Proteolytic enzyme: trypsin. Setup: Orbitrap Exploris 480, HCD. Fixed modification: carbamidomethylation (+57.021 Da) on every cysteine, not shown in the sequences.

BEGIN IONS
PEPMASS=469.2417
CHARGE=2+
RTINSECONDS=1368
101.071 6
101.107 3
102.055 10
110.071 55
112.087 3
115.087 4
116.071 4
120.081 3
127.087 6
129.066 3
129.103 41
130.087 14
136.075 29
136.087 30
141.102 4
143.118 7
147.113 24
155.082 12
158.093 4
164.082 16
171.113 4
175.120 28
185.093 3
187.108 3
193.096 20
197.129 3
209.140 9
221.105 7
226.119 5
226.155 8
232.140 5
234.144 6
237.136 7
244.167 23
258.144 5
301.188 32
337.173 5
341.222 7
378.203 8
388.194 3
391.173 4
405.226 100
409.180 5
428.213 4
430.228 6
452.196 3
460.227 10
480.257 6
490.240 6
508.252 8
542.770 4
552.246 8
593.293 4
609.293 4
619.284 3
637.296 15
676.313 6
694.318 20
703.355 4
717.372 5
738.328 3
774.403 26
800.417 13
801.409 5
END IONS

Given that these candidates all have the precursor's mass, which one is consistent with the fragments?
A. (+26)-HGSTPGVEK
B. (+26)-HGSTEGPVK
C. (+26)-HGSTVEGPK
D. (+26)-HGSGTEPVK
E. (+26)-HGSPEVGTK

Answer: C
Counting the matched b and y ions gives 6 for A, 6 for B, 12 for C, 5 for D and 5 for E.

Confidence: fairly high
Identified fragments: [(147.11, "y1+ +K"), (244.17, "y2+ +P"), (301.19, "y3+ +G"), (430.23, "y4+ +E"), (717.37, "y7+ +STV"), (774.40, "y8+ +G"), (164.08, "b1+ +(+26)-H"), (221.11, "b2+ +G"), (409.18, "b4+ +ST"), (508.25, "b5+ +V"), (637.30, "b6+ +E"), (694.32, "b7+ +G"), (129.10, "y1-H2O+"), (130.09, "y1-NH3+"), (226.16, "y2-H2O+"), (391.17, "b4-H2O+"), (490.24, "b5-H2O+"), (619.28, "b6-H2O+"), (676.31, "b7-H2O+"), (136.09, "a1+"), (480.26, "a5+"), (127.09, "internal GP-CO"), (155.08, "internal GP"), (101.11, "immonium K"), (102.06, "immonium E"), (110.07, "immonium H")]